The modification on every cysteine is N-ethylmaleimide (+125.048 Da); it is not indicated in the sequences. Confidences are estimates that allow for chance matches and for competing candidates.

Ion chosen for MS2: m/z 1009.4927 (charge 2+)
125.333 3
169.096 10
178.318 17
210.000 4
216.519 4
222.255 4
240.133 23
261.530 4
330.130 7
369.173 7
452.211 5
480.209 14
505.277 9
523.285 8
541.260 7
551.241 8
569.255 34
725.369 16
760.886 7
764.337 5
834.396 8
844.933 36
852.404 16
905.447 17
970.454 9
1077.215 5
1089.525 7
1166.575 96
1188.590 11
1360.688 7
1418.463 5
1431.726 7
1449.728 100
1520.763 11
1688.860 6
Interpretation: EEAPAAPSVPVGAGSEAHVTAA [0.60]; else other [0.40]
Marked peaks:
1449.728	y16
1166.575	y13
844.933	y19^2+
569.255	b6
240.133	internal-APA
852.404	b9
725.369	y16^2+
480.209	b5-18
1520.763	y17
169.096	internal-AP
970.454	y11
523.285	internal-PAAPSV
551.241	b6-18
834.396	b9-18
369.173	internal-EAPA
541.260	a6
760.886	y17^2+
1431.726	y16-18
330.130	b3
1688.860	y19

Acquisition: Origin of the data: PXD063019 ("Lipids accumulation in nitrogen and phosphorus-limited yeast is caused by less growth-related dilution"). The study covers Yarrowia lipolytica and Rhodotorula toruloides. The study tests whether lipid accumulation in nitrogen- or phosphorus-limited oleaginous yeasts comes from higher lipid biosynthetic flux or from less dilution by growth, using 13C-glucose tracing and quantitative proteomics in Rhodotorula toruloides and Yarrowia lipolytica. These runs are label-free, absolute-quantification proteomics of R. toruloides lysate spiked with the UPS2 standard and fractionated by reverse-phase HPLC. Sample conditions: strain: IFO0880; material: cells; method: label-free data-dependent acquisition, Orbitrap Fusion Lumos. Enzyme: trypsin. Tandem mass spectra were obtained by HCD.